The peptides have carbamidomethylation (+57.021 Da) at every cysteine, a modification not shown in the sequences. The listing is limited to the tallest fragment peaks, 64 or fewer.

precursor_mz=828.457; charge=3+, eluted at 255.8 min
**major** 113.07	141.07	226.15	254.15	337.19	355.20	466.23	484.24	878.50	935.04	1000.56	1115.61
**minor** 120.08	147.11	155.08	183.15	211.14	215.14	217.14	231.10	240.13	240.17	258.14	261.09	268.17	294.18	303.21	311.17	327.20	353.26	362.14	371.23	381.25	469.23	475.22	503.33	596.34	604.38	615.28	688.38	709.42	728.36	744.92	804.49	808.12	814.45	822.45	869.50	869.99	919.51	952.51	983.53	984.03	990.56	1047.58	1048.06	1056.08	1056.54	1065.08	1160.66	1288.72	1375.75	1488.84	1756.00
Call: [+43.0058]-PITEMLPGILSQLGADSLTSLRK [high]
PTMs: carbamylation on the N-terminus
Explained intensity: 92%
Backbone bonds with an ion: 18 of 22
From protein: Transcription factor BTF3 homolog 4 (BTF3L4, Q96K17)
Location: 93-115
Taxon: Homo sapiens
Residues the ladder does not order: P7-I9, S17-L18, S20-L21
Peak annotations:
113.07,a1
141.07,b1
147.11,y1
155.08,int(PG)
183.15,int(LP-CO)
211.14,int(LP)
215.14,int(IT)
226.15,a2
231.10,int(TE)
254.15,b2
261.09,int(EM)
268.17,int(LPG)
294.18,y5-NH3++
303.21,y2
327.20,a3
337.19,b3-H2O
355.20,b3
362.14,int(TEM)
371.23,int(GILS)
381.25,int(LPGI)
466.23,b4-H2O
475.22,int(ITEM)
484.24,b4
503.33,y4
596.34,int(PGILSQ)
604.38,y5
615.28,b5
688.38,y13++
728.36,b6
744.92,y14++
804.49,y7
822.45,precursor-H2O+++
869.50,y17-H2O++
869.99,y17-NH3++
878.50,y17++
919.51,y8
935.04,y18++
990.56,y9
1000.56,y19++
1047.58,y10
1056.08,y20-H2O++
1065.08,y20++
1115.61,y21++
1160.66,y11
1288.72,y12
1375.75,y13
1488.84,y14
1756.00,y17

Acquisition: Sampled organism(s): Homo sapiens. Sample conditions: material: cell line; strain: 59M. Enzyme used for proteolysis: trypsin. The fragments were produced by HCD.